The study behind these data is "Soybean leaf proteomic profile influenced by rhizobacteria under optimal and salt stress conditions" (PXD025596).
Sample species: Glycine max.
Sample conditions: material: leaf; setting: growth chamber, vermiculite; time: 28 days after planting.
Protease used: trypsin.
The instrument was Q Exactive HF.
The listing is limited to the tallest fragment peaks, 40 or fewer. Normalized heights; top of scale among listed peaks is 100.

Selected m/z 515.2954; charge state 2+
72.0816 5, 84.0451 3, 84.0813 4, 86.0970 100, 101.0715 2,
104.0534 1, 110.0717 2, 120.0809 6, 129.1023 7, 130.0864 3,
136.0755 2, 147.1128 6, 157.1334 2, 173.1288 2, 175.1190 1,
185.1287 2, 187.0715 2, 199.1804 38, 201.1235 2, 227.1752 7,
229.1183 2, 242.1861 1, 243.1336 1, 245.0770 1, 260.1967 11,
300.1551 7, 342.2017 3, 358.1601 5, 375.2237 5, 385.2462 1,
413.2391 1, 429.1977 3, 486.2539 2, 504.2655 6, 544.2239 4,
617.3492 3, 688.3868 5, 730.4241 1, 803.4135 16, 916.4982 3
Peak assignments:
  84.05 imm E-18
  84.08 imm K-17
  86.10 imm L/I
  129.10 y1-18
  130.09 y1-17
  147.11 y1
  157.13 int AI-28
  185.13 int AI
  187.07 int DA
  199.18 a2
  201.12 int LD-28
  227.18 b2
  229.12 int LD
  242.19 y2-18
  243.13 int IE
  245.08 int ED
  260.20 y2
  300.16 int LDA
  342.20 b3
  358.16 int IED
  375.22 y3
  385.25 a4
  413.24 b4
  429.20 int DAIE
  486.25 y4-18
  504.27 y4
  617.35 y5
  688.39 y6
  803.41 y7
  916.50 y8
Likeliest peptide: LLDAIEDLK - 99%
Elemental formula: C46H80N10O16
Error: +0.8 ppm
Intensity explained: 91%
Cleavages seen: 8 of 8